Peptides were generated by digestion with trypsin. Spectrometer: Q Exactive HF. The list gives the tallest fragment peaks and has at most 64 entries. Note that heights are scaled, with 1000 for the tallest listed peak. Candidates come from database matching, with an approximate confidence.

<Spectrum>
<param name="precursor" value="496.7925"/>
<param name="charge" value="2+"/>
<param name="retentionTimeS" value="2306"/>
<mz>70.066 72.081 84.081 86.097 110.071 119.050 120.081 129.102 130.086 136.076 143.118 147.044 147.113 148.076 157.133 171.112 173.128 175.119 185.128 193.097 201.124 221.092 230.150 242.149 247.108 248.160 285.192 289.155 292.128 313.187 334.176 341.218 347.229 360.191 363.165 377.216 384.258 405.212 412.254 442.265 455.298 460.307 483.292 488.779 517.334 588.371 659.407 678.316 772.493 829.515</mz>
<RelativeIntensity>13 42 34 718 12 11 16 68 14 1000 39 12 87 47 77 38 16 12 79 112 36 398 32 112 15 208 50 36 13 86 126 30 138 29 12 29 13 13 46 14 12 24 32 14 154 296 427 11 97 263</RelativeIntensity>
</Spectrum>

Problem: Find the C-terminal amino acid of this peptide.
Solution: Lysine, written K.

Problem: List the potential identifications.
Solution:
1) YGLAAGIVTK | confident

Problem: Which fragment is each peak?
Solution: imm. V (72.081), imm. K-17 (84.081), imm. L/I (86.097), y1-18 (129.102), y1-17 (130.086), imm. Y (136.076), internal GL-28 (143.118), y1 (147.113), internal LA-28 (157.133), internal GL (171.112), internal VT-28 (173.128), internal LA (185.128), a2 (193.097), internal VT (201.124), b2 (221.092), y2-18 (230.150), internal GLA (242.149), y2 (248.160), internal GLAA (313.187), b3 (334.176), internal AGIV (341.218), y3 (347.229), a4 (377.216), b4 (405.212), y5 (517.334), y6 (588.371), y7 (659.407), y8 (772.493), y9 (829.515)